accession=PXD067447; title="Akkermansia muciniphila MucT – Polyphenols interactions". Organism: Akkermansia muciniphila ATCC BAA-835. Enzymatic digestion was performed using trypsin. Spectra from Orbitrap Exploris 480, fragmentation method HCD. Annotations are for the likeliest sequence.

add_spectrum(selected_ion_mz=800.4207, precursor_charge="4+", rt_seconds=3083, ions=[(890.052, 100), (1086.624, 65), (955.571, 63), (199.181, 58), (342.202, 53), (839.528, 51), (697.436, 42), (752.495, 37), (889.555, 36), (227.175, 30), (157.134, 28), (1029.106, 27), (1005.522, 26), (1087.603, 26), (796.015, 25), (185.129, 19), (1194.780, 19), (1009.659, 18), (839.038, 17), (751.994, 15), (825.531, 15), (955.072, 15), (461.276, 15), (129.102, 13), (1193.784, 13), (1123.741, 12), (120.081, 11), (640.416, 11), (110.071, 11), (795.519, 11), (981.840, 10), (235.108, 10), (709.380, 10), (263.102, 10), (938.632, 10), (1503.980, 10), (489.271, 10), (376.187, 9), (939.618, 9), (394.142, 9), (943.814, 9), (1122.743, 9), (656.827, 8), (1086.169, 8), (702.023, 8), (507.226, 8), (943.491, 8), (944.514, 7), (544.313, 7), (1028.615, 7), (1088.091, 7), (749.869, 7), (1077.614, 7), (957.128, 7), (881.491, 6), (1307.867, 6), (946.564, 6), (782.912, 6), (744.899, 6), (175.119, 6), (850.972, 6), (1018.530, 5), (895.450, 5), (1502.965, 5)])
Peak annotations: imm. H at 110.071 | imm. F at 120.081 | y1-H2O at 129.102 | a2 at 157.134 | b2 at 185.129 | b12^2 at 656.827 | b20^3 at 702.023 | y15^2 at 709.380 | y16^2 at 744.899 | b13^2 at 749.869 | y18^2 at 850.972 | y9 at 881.491 | y27^3 at 943.491 | y28^3 at 981.840 | y29^3 at 1005.522 | y11-H2O at 1077.614
Candidate: ALADACVDRLFHWVLAHGGAITGEHGIGLAK
Confidence in the match: 0.90
Other candidates: n/a
Mods: none
Molecular formula: C144H224N42O39S
Calculated mass: 3197.6557 Da
Matched intensity: 16%
Source protein: FAD linked oxidase domain protein (Amuc_1466, B2UL15)
Residues: 391-421
Species: Akkermansia muciniphila
Observed mass: 3197.654 Da
Probable second peptide in the scan: LLDFMTSSPVIAIALKGPGVIVR (3+, m/z 799.80): y1 at 175.119 | b2 at 227.175 | b3 at 342.202 | b4 at 489.271 | y6 at 640.416 | y7 at 697.436 | y8 at 825.531 | y11 at 1122.743